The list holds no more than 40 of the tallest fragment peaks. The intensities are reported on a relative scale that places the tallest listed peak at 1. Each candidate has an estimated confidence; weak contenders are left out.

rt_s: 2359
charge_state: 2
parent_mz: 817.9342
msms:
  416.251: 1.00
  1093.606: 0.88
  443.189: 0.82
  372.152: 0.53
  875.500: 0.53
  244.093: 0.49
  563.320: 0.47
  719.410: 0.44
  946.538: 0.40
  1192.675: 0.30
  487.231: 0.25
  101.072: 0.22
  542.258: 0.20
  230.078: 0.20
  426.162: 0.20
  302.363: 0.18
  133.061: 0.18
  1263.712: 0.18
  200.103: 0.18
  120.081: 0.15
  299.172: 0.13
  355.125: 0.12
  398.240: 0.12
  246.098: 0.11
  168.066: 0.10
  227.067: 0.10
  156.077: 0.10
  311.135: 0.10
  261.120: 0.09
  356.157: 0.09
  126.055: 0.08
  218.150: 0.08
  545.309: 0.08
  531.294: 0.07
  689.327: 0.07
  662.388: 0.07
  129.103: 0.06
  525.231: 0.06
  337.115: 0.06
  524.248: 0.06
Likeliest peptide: DQQAVFAGVGVFPTAK
Reliability: high
Competing matches: n/a
Chemical formula: C75H115N19O22; Precursor error: +4.5 ppm; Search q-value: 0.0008; Neutral mass: 1633.854 Da; Order not fixed by the main ion series: D1-Q2, G8-V9, P13-T14, A15-K16
Interpreted peaks: Q immonium at 101.072, F immonium at 120.081, y1-H2O at 129.103, internal-QA at 200.103, y2 at 218.150, b2-NH3 at 227.067, b2 at 244.093, internal-QAV at 299.172, b3-NH3 at 355.125, b3 at 372.152, y4-H2O at 398.240, y4 at 416.251, b4-NH3 at 426.162, b4 at 443.189, b5-H2O at 524.248, b5-NH3 at 525.231, b5 at 542.258, y5-H2O at 545.309, y5 at 563.320, y6 at 662.388, b6 at 689.327, y7 at 719.410, y9 at 875.500, y10 at 946.538, y11 at 1093.606, y12 at 1192.675, y13 at 1263.712

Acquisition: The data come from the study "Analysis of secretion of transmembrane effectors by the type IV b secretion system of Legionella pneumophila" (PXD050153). The sample comes from Legionella pneumophila. Digest: trypsin. The measurements used Q Exactive as the mass spectrometer and HCD for fragmentation.